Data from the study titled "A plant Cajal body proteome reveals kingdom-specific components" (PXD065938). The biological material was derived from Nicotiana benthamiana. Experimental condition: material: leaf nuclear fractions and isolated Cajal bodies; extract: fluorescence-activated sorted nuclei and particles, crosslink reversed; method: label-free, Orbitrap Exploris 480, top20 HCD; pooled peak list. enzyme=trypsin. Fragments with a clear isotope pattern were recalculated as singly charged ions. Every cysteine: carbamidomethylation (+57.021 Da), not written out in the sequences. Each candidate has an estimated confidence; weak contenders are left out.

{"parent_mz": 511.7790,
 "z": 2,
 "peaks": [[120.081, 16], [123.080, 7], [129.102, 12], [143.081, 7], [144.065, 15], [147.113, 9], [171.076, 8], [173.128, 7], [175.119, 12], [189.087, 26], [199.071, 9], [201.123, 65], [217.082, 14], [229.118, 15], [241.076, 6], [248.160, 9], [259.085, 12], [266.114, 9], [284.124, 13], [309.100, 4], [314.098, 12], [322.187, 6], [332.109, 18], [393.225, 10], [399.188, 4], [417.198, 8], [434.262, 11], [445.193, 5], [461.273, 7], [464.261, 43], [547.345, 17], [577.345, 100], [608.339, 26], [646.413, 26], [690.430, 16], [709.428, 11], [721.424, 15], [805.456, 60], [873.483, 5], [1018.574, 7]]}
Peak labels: y1 +K = 147.113; y4 +SNL = 461.273; y5 +F = 608.339; y6 +L = 721.424; y1-H2O = 129.102; y7-NH3 = 805.456; b3-H2O = 284.124; imm. F = 120.081
Putative peptide: (+42.01)-ASTLFSNLK
P(correct): 99%
Precursor error: -0.9 ppm
Intensity explained: 23%
Cleavages seen: 4 of 8
From protein: Calcium load-activated calcium channel (LOC104215864, A0A1U7VQB4)
Precursor neutral mass: 1021.543 Da
Stretches of unproven order: A1-T3, S6-L8